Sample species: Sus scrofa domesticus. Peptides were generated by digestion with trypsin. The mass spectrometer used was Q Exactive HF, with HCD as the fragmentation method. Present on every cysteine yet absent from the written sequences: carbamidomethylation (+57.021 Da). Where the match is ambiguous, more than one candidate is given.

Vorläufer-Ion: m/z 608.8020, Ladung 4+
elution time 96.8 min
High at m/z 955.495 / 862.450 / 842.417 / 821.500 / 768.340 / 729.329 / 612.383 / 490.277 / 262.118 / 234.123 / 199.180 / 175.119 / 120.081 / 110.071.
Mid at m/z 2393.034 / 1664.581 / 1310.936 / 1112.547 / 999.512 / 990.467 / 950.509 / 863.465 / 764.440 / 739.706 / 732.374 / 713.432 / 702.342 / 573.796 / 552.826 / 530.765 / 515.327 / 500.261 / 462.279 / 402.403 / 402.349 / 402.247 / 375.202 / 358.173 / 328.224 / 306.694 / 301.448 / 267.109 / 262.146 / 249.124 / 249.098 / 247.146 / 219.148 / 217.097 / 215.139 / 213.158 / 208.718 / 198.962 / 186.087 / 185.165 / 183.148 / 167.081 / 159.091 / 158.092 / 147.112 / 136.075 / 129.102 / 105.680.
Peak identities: y1 +R = 175.12, y3 +QV = 402.25, y4 +I = 515.33, y5 +P = 612.38, y5^2 = 306.69, y6 +T = 713.43, b4 = 490.28, b7 +PFQ = 862.45, b8 +H = 999.51, b8^2 = 500.26, b9^2 +F = 573.80, b13^2 = 768.34, y1-NH3 = 158.09, a4 = 462.28, imm. H = 110.07, imm. F = 120.08
ID: RFSVPFQHFCGGDPSTPIQVR (0.99)
Calculated monoisotopic mass: 2431.1855 Da; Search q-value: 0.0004; Residues the ladder does not order: R1-V4, P5-Q7, C10-D13, P14-S15, Q19-V20